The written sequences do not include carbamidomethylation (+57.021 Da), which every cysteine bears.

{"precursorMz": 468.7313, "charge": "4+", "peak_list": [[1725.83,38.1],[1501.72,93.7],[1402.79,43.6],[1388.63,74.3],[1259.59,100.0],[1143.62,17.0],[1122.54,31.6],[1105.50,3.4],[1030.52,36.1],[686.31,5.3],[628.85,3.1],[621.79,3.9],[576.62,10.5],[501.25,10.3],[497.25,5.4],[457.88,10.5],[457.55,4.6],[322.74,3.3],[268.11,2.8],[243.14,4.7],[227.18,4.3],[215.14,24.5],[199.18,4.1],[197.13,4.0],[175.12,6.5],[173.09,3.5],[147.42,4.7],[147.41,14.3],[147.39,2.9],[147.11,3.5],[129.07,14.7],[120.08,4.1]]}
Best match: GAEILEHEFEREWAR
How sure: very strong
Molecular formula: C83H122N24O26; Bonds covered: 7 of 14; Measured neutral mass: 1870.896 Da; Order not shown by the fragments: G1-A2, E3-I4, F9-A14
Peak labels:
175.12	y1 +R
497.25	y7^2
1122.54	y8 +E
1259.59	y9 +H
1388.63	y10 +E
1501.72	y11 +L
501.25	y11^3
129.07	b2 +GA
1105.50	y8-NH3
621.79	y9-NH3^2
686.31	y10-NH3^2
1725.83	y13-H2O
199.18	int. IL-CO
215.14	int. EI-CO
227.18	int. IL
243.14	int. EI
120.08	imm. F

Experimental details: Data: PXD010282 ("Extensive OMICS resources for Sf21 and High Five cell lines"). Organisms in this study: Spodoptera frugiperda and Trichoplusia ni. Sample details: strain: High Five; material: cells; extract: tryptic peptides, high pH reversed-phase prefractionated; method: MaxQuant Andromeda peak list, HCD FTMS. Peptides were produced with trypsin as the protease. Where isotope peaks gave a fragment's charge, it was converted to its singly charged m/z.